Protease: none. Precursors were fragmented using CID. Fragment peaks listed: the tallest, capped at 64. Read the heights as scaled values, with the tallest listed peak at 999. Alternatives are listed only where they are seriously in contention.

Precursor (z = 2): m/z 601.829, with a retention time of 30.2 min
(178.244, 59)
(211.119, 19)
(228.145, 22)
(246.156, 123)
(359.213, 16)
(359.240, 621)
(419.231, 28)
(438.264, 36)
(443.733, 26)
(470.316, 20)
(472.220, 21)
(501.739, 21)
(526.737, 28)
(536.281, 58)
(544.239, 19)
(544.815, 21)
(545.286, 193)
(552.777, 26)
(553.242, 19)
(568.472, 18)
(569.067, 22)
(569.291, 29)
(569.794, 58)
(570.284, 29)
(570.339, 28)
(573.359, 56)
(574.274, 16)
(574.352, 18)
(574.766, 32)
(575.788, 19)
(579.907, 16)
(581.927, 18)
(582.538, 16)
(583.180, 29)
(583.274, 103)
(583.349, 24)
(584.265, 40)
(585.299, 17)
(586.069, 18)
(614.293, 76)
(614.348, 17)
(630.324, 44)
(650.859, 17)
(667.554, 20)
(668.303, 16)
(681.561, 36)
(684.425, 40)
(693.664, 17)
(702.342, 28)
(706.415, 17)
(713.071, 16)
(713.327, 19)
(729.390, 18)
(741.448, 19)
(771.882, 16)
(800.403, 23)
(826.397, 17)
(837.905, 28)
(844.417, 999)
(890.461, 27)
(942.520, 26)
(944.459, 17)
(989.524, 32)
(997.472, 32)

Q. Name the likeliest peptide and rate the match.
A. GRVSTEVDARL (prob. 99%)

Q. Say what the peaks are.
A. {"int(AR)": 228.145, "y3": 359.240, "b10^2": 536.281, "b6": 630.324, "b7": 729.390, "b8": 844.417, "y8": 890.461, "y9": 989.524}

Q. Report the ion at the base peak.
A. m/z 844.417 is identified as b8, representing the first 8 residues (GRVSTEVD), charge 1+.

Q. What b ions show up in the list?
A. b6, b7, b8 and b10.

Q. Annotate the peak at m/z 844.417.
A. The ion observed at m/z 844.417 is b8. It represents the first 8 residues (GRVSTEVD), charge 1+.

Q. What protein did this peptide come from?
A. Transaldolase (TALDO1, P37837), residues 101 to 111.